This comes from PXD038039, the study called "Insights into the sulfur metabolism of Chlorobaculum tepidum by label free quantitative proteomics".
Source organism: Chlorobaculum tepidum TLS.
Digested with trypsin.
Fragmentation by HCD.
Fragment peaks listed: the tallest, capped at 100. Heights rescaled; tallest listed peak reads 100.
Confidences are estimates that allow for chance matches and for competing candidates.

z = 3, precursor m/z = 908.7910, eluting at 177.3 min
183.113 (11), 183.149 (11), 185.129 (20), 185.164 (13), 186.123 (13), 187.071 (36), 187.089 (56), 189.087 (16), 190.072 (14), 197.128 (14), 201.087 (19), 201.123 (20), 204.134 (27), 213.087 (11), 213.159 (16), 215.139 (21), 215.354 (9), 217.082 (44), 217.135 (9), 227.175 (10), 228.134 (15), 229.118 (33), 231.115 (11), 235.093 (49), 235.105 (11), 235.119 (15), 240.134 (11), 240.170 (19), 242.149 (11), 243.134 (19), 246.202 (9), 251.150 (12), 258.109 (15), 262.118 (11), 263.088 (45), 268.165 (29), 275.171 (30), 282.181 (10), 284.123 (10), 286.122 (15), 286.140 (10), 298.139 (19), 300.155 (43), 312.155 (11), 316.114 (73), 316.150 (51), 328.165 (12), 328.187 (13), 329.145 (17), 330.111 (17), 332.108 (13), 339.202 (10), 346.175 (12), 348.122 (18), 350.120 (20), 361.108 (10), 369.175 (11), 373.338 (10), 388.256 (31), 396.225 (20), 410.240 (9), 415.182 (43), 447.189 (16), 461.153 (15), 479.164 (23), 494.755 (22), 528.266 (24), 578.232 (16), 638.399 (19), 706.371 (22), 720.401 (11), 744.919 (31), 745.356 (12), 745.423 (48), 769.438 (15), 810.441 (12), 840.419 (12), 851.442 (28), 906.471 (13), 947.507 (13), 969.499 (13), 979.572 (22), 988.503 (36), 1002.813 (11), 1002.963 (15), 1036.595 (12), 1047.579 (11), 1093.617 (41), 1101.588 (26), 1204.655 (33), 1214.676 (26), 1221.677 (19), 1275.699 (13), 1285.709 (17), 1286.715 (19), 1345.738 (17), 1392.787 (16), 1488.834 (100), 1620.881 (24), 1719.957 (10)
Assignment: MMSEVIDAEVMPGIQGGPLMHIIAGK, probability 99%
Modifications: none
Elemental formula: C118H198N30O35S4
Calculated mass: 2723.3519 Da
Organism: Chlorobaculum tepidum
Precursor neutral mass: 2723.351 Da
Marked peaks: y2-18 at 186.123; y2 at 204.134; a2 at 235.093; int(IAG) at 242.149; b2 at 263.088; int(PGI) at 268.165; y3 at 275.171; int(MPG) at 286.122; int(SEV-18) at 298.139; int(IDA) at 300.155; int(DAE) at 316.114; int(SEV) at 316.150; int(VID) at 328.187; int(MSE-18) at 330.111; b3-18 at 332.108; int(MSE) at 348.122; b3 at 350.120; y4 at 388.256; int(PGIQ) at 396.225; int(DAEV) at 415.182; int(MSEV) at 447.189; b4-18 at 461.153; b4 at 479.164; b5 at 578.232; y6 at 638.399; y15^2+ at 744.919; y15^2+ 13C at 745.423; y7 at 769.438; y16^2+ at 810.441; y9 at 979.572; y10 at 1036.595; y11 at 1093.617; y12-17 at 1204.655; y12 at 1221.677; y15 at 1488.834